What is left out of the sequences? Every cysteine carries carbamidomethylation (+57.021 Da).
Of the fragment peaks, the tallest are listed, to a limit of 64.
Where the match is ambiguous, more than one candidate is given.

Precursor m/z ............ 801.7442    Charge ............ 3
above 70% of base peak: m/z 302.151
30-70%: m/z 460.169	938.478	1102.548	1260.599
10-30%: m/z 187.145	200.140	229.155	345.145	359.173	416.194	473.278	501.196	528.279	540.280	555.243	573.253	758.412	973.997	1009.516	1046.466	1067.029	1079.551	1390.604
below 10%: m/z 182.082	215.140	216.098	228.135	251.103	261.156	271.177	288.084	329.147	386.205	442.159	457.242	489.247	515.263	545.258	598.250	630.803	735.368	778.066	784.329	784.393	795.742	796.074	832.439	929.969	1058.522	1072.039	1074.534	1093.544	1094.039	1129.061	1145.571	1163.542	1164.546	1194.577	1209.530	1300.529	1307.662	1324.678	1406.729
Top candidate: AKADAAPDEKVLDSGFREIENK, confident, 99%
Share of listed intensity explained: 41%
Backbone bonds with an ion: 13 of 21
Specificity: one end was not made by the enzyme
Order taken from the database: P7-D8, E9-K10, S14-E20
Peaks accounted for:
1102.55	y20++
938.48	y16++
1067.03	y19++
1009.52	y18++
974.00	y17++
200.14	b2
528.28	b6
1079.55	y9
540.28	y9++
778.07	y21+++
386.21	b4
261.16	y2
796.07	p-NH3+++
1307.66	y11
1072.04	b20++
1094.04	y20-NH3++
832.44	y14++
457.24	b5
735.37	y20+++
1194.58	y10
929.97	y16-NH3++
329.15	int. ADAA
1093.54	y20-H2O++
271.18	b3
795.74	p-H2O+++
1324.68	b13
1406.73	y12
1058.52	y19-NH3++
1129.06	b21++

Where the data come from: The sample comes from Homo sapiens. Sample conditions: method: Orbitrap Fusion Lumos, chymotrypsin digest, EThcD. The proteins underwent chymotrypsin digestion. The fragmentation method was HCD.